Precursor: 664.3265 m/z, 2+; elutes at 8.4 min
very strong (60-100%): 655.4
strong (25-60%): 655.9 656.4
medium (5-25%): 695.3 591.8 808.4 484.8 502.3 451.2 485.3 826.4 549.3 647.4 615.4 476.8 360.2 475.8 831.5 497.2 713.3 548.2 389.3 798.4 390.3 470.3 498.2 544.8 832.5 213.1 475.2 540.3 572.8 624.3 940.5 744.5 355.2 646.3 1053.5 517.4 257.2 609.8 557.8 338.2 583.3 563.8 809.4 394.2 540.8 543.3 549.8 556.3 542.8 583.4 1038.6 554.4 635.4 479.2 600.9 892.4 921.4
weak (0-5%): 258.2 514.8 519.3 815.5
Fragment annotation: y3 +NQK (389.3), y4 +L (502.3), y5 +L (615.4), y6 +E (744.5), y7 +S (831.5), y8^2+ +H (484.8), y9^2+ +E (549.3), b3 +ETE (360.2), b4 +H (497.2), b6 +SE (713.3), b7 +L (826.4), b8^2+ +L (470.3), b9 +N (1053.5), y2-H2O (257.2), y8-H2O^2+ (475.8), b2-H2O (213.1), b4-H2O (479.2), b6-H2O (695.3), b7-H2O (808.4), a5 (556.3), a7 (798.4), p-H2O^2+ (655.4), b7-H2O isotope (809.4)
Proposed peptide: ETEHSELLNQK
Confidence in the match: secure
Mods: none | Calculated mass: 1326.6416 Da | Mass error: -2.3 ppm | Bond coverage: 8 of 10 | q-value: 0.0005 | Protein match: Syntaxin UFE1 (UFE1, P41834) | Location: 248-258 | Protein's organism: Saccharomyces cerevisiae | Measured neutral mass: 1326.638 Da | Termini: one end was not made by the enzyme | Order not fixed by the main ion series: E1-T2, Q10-K11

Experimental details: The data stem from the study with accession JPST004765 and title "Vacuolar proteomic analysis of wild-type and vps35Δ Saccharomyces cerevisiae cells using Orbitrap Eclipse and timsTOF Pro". Biological source: Saccharomyces cerevisiae. The sample: strain: BY4741; material: isolated vacuoles; genotype: vps35 deletion; time: stationary phase. Digestion enzyme: trypsin. The fragment scans are low resolution (about ±0.5 m/z).